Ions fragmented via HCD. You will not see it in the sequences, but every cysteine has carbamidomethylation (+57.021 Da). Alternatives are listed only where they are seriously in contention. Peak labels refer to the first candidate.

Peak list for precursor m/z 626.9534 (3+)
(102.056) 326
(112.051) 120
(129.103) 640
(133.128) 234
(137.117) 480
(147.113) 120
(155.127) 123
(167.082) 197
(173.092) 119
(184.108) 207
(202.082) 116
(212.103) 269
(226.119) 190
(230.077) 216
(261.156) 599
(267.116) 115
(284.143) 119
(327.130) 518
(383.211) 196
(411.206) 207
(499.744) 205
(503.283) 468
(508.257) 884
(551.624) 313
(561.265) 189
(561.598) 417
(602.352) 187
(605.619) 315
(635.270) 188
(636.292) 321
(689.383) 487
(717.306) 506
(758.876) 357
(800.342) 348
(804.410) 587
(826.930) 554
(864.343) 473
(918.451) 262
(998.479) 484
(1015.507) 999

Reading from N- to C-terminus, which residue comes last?
Lysine, K.

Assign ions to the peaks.
147.113 [y1], 261.156 [y2], 503.283 [y4], 602.352 [y5], 689.383 [y6], 804.410 [y7], 918.451 [y8], 1015.507 [y9], 508.257 [y9++], 230.077 [b2], 717.306 [b6], 864.343 [b7], 129.103 [y1-H2O], 998.479 [y9-NH3], 499.744 [y9-NH3++], 800.342 [b7-CH4SO], 202.082 [a2], 605.619 [prec-CH4SO+++], 184.108 [int PN-CO], 212.103 [int PN], 327.130 [int PND], 102.056 [E immonium]

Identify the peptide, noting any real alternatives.
NDKTEEM[Oxidation]PNDSVLENK
Posterior probability: 99%

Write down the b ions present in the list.
b2, b6 and b7.

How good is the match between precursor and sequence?
Taking 626.9510 as the calculated m/z, the error equals +3.8 ppm.